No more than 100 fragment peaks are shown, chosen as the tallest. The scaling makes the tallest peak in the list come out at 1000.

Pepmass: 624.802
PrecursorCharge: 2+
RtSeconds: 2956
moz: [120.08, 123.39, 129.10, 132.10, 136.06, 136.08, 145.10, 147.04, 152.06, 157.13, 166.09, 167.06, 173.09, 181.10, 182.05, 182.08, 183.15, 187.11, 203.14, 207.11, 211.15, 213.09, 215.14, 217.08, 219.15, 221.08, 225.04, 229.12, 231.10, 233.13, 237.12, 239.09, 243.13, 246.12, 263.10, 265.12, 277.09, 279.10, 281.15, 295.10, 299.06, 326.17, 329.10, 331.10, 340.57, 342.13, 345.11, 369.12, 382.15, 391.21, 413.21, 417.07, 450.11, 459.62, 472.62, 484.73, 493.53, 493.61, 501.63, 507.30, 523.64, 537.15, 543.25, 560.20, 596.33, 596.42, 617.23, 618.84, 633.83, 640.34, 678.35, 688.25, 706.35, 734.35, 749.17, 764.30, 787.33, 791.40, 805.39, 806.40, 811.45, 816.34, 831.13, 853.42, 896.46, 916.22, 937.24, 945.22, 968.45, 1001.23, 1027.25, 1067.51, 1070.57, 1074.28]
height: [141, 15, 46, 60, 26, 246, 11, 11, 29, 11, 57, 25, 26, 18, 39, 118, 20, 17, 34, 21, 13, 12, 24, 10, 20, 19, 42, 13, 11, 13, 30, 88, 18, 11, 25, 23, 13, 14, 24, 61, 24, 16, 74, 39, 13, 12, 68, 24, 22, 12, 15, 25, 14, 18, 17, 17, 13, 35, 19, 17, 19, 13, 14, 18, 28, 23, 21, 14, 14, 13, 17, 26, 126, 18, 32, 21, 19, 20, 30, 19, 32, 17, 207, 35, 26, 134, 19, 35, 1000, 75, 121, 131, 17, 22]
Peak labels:
968.45: b8
136.08: imm Y
1067.51: b9
706.35: b6
182.08: y1
853.42: b7
263.10: int FD
281.15: y2
207.11: a2
484.73: b8^2
678.35: a6
187.11: int VS
543.25: y4
391.21: b3
217.08: int SE
Ranking:
1) YARVSEFDVY, 99%
Explained intensity: 42% | Bond coverage: 5 of 9 | From protein: Protein SHQ1 homolog (SHQ1, Q6PI26) | Residues: 23-32 | Measured neutral mass: 1247.589 Da

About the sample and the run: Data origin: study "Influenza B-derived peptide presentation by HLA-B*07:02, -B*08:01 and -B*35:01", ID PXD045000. The sample was taken from Homo sapiens. Experimental condition: strain: C1R.B*35:01; material: B-lymphoblastoid cells; genotype: transfected with HLA-B*35:01; treatment: uninfected; extract: HLA class I peptides immunopurified with W6/32 antibody; fraction: pool 1. Data were acquired on peptides that had not been treated with a protease. The data come from Q Exactive.